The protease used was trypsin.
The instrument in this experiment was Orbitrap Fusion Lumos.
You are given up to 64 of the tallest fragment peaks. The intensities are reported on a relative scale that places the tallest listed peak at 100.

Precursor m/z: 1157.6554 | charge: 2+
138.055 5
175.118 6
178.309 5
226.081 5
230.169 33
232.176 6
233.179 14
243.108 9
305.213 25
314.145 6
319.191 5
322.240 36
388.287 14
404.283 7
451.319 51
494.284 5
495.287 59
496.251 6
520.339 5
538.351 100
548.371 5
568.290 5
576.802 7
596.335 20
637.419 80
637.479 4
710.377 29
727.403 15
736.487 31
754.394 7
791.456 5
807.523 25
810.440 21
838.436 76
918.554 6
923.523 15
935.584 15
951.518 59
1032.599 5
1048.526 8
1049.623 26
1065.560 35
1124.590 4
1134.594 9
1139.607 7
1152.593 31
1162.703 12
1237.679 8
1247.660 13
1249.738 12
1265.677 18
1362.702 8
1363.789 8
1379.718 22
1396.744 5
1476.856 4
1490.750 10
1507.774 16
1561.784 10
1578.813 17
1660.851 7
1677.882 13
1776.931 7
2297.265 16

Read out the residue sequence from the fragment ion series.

Precursor record: m/z 1157.6554 | charge 2+ | neutral mass 2313.296 Da.

y series from the C-terminal end, starting value H2O + H+ (19.018):
y1 451.319: +432.301 = K(+304.21)
y2 538.351: +87.032 = S
y3 637.419: +99.068 = V
y4 736.487: +99.068 = V
y5 807.523: +71.036 = A
y6 935.584: +128.061 = Q
y7 1049.623: +114.039 = N
y8 1162.703: +113.080 = L/I
y9 1249.738: +87.035 = S
y10 1363.789: +114.051 = N
y11 1476.856: +113.067 = L/I
Step from the final y ion to the whole peptide (MH+): 837.45 = a stretch that the mass alone does not identify

b-ion series, N-terminus onward, starting at 1.007 (a proton):
b1 495.287: +494.280 = W(+3.99) with the terminal +304.21
b2 596.335: +101.048 = T
b3 710.377: +114.042 = N
b4 838.436: +128.059 = Q
b5 951.518: +113.082 = L/I
b6 1065.560: +114.042 = N
b7 1152.593: +87.033 = S
b8 1265.677: +113.084 = L/I
b9 1379.718: +114.041 = N
b10 1507.774: +128.056 = Q
b11 1578.813: +71.039 = A
b12 1677.882: +99.069 = V
The whole peptide (MH+ - H2O) lies 618.41 above the last b ion, matching a stretch that the mass alone does not identify

The assignment is (tmtpro)-W(kyn)TNQLNSLNQAVVSK(tmtpro), and calculation gives its mass as 2313.294 Da. The ladders do not distinguish L from I.

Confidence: 90%
Interpreted peaks: [(451.319, "y1"), (538.351, "y2"), (637.419, "y3"), (736.487, "y4"), (807.523, "y5"), (935.584, "y6"), (1049.623, "y7"), (1162.703, "y8"), (1249.738, "y9"), (1363.789, "y10"), (1476.856, "y11"), (495.287, "b1"), (596.335, "b2"), (710.377, "b3"), (838.436, "b4"), (951.518, "b5"), (1065.560, "b6"), (1152.593, "b7"), (1265.677, "b8"), (1379.718, "b9"), (1507.774, "b10"), (1578.813, "b11"), (1677.882, "b12"), (520.339, "y2-H2O"), (918.554, "y6-NH3"), (1032.599, "y7-NH3"), (1048.526, "b6-NH3"), (1247.660, "b8-H2O"), (1362.702, "b9-NH3"), (1490.750, "b10-NH3"), (1561.784, "b11-NH3"), (1660.851, "b12-NH3"), (810.440, "a4"), (923.523, "a5"), (1237.679, "a8"), (243.108, "internal NQ"), (314.145, "internal NQA"), (305.213, "intact tag")]